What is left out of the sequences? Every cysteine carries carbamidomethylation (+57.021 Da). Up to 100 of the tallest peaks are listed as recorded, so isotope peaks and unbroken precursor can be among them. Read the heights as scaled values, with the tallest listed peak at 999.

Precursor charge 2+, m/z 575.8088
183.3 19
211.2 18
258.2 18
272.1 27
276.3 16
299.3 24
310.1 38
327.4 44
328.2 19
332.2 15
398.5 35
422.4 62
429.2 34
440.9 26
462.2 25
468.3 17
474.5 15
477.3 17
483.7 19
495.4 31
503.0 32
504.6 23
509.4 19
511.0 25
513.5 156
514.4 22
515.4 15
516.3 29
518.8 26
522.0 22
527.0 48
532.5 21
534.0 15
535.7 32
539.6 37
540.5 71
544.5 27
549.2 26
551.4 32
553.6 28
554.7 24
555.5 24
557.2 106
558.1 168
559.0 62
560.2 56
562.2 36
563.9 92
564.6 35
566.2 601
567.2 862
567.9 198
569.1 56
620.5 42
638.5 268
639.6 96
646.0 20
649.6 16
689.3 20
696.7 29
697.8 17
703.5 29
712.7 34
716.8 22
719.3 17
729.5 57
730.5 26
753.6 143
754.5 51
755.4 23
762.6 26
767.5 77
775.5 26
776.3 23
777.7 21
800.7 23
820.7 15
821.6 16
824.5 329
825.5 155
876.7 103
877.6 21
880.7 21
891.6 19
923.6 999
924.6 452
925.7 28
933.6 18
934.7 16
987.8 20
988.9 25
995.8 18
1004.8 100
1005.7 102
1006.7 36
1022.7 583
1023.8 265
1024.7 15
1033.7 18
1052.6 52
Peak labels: 422.4 is y3 +FQK, 551.4 is y4 +E, 638.5 is y5 +S, 753.6 is y6 +D, 824.5 is y7 +A, 923.6 is y8 +V, 1022.7 is y9 +V, 327.4 is b3 +KVV, 398.5 is b4 +A, 513.5 is b5 +D, 729.5 is b7 +SE, 876.7 is b8 +F, 1004.8 is b9 +Q, 620.5 is y5-H2O, 1005.7 is y9-NH3, 495.4 is b5-H2O, 567.2 is p-H2O++, 514.4 is b5 iso1, 639.6 is y5 iso1, 730.5 is b7 iso1, 754.5 is y6 iso1, 825.5 is y7 iso1, 877.6 is b8 iso1, 924.6 is y8 iso1, 1006.7 is y9-NH3 iso1, 1023.8 is y9 iso1
Best match: KVVADSEFQK [0.99]
Formula: C51H83N13O17
Calculated mass: 1149.6030 Da
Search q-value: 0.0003
From protein: Hyaluronan/mRNA-binding protein domain-containing protein (SELMODRAFT_448524, D8T7Z0)

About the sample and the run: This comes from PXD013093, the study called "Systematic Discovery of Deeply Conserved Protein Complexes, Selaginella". The sample comes from Selaginella moellendorffii. Experimental condition: run type: fraction series; material: green tissue; extract: native protein extract, size exclusion chromatography; fraction: SEC fraction 30. Proteins were subjected to digestion with trypsin. MS used: Orbitrap Fusion Lumos. Low-resolution MS/MS; allow 0.5 m/z on fragment masses.